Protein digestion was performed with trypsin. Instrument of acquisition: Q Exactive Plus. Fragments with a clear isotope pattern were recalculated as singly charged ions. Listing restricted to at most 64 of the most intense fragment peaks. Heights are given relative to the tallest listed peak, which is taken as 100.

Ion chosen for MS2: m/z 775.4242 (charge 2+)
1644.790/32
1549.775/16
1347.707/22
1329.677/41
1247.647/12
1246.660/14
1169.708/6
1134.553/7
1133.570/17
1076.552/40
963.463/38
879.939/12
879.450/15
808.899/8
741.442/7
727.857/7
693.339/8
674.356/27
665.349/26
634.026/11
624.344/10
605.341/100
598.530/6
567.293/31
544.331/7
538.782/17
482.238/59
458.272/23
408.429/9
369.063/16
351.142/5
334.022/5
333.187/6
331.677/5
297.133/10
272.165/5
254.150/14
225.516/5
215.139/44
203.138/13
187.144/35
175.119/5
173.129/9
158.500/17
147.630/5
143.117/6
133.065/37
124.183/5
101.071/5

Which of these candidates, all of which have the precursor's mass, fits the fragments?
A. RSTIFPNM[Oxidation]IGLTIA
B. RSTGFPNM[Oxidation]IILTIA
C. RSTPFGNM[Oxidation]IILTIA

A

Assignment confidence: 0.99
Explained peaks: 203.138: y2; 458.272: b4; 605.341: b5; 963.463: b8; 482.238: b8²⁺; 1076.552: b9; 538.782: b9²⁺; 1133.570: b10; 567.293: b10²⁺; 1246.660: b11; 1347.707: b12; 674.356: b12²⁺; 1329.677: b12-H2O; 665.349: b12-H2O²⁺; 187.144: internal TI-CO; 215.139: internal TI